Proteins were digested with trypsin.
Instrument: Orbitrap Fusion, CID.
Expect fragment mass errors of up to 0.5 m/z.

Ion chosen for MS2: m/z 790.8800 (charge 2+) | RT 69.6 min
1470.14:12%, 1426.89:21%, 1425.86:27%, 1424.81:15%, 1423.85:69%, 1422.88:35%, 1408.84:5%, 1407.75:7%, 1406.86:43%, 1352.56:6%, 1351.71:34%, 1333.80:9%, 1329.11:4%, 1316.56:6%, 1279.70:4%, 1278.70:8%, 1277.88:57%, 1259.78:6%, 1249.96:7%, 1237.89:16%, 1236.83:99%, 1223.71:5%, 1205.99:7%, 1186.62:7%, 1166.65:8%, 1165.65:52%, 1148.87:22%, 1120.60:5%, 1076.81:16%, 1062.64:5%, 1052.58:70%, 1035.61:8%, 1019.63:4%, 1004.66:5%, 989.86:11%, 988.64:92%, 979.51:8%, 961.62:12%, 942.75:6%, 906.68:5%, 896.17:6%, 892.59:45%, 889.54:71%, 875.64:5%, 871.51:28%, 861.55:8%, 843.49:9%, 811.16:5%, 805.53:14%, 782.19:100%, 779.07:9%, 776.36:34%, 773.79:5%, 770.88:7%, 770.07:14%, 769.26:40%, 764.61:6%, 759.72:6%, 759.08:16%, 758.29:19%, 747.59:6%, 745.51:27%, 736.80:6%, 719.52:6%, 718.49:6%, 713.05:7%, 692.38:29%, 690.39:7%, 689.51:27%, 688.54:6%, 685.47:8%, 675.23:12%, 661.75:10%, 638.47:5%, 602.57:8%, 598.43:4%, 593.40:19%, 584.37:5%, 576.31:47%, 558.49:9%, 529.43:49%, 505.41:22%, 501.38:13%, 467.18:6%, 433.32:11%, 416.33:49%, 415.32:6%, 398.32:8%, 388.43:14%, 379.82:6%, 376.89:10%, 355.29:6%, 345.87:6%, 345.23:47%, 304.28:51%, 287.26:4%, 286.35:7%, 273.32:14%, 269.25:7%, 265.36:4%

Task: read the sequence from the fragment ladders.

A precursor at m/z 790.8800 with charge 2+ means a neutral mass of 1579.745 Da.

y ions: C-terminus first, starting mass water plus a proton (19.018):
y2 304.28: +285.26 = possibly E + R, or V + W (order not shown)
y3 433.32: +129.04 = E
y4 593.40: +160.08 = C(+57.02)
y5 692.38: +98.98 = V
y6 805.53: +113.15 = L/I
y7 892.59: +87.06 = S
y8 1052.58: +159.99 = C(+57.02)
y9 1165.65: +113.07 = L/I
y10 1236.83: +71.18 = A
Gap from the last y ion to MH+: 343.92 = D with the terminal +229.16

Reading from the N-terminal end, the b series starts at a proton (1.007):
b1 345.23: +344.22 = D with the terminal +229.16
b2 416.33: +71.10 = A
b3 529.43: +113.10 = L/I
b4 689.51: +160.08 = C(+57.02)
b5 776.36: +86.85 = S
b6 889.54: +113.18 = L/I
b7 988.64: +99.10 = V
b ion 1406.86: +418.22 = a gap, not read here
Beyond the last b ion, up to the whole peptide (MH+, less water): 155.88 = R

From b 1406.86, y 304.28 and the neutral mass: 129.38 = E

The peptide [TMT6plex]-DALC[Carbamidomethyl]SIVC[Carbamidomethyl]EER is the match, with a theoretical mass of 1579.754 Da. Note that the steps do not separate L from I.

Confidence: 99%
Peak assignments: 304.28 = y2 | 433.32 = y3 | 593.40 = y4 | 692.38 = y5 | 805.53 = y6 | 892.59 = y7 | 1052.58 = y8 | 1165.65 = y9 | 1236.83 = y10 | 345.23 = b1 | 416.33 = b2 | 529.43 = b3 | 689.51 = b4 | 776.36 = b5 | 889.54 = b6 | 988.64 = b7 | 1406.86 = b10 | 286.35 = y2-H2O | 415.32 = y3-H2O | 576.31 = y4-NH3 | 1035.61 = y8-NH3 | 398.32 = b2-H2O | 871.51 = b6-H2O | 1259.78 = b9-H2O | 388.43 = a2 | 501.38 = a3 | 861.55 = a6 | 782.19 = p-H2O^2 | 690.39 = b4 isotope | 1166.65 = y9 isotope | 1237.89 = y10 isotope | 1407.75 = b10 isotope